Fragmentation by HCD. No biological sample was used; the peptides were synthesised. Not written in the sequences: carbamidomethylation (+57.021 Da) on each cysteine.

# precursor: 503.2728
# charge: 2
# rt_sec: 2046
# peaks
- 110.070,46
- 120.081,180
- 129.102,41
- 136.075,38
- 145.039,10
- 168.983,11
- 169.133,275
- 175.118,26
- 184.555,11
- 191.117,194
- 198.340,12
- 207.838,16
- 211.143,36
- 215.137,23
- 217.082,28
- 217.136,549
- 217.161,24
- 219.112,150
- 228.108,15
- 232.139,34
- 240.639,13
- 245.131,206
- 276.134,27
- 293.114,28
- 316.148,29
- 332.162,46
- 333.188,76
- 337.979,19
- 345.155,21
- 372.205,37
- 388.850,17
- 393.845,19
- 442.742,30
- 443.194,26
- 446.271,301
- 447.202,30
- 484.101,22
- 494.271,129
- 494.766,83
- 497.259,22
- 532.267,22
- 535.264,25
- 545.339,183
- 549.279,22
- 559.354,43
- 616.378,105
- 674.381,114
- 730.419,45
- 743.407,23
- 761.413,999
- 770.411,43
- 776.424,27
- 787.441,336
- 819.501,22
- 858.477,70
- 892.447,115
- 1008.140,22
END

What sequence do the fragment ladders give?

The precursor m/z of 503.2728 at charge 2+ translates to a neutral mass of 1004.531 Da.

y series from the C-terminal end, starting value H2O + H+ (19.018):
y1 175.118: +156.100 = R
y2 232.139: +57.021 = G
y3 333.188: +101.049 = T
y4 446.271: +113.083 = L/I
y5 545.339: +99.068 = V
y6 674.381: +129.042 = E
y7 761.413: +87.032 = S
y8 892.447: +131.034 = M
Taking the last y ion from MH+ leaves 113.09 = L/I

The b series is read from the N-terminus and starts from a proton (1.007):
b2 245.131: +244.124 = a gap that could be F + P, or L/I + M
b3 332.162: +87.031 = S

Peptide match LMSEVLTGR; calc. mass 1004.532 Da. The ladders do not distinguish L from I.

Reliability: confident
Ion assignments:
175.118 → y1
215.137 → internal-LT
217.082 → internal-SE
217.136 → a2
232.139 → y2
245.131 → b2
316.148 → internal-SEV
332.162 → b3
333.188 → y3
372.205 → y7-H2O^2
443.194 → b4-H2O
446.271 → y4
494.271 → parent-H2O^2
545.339 → y5
674.381 → y6
743.407 → y7-H2O
761.413 → y7
892.447 → y8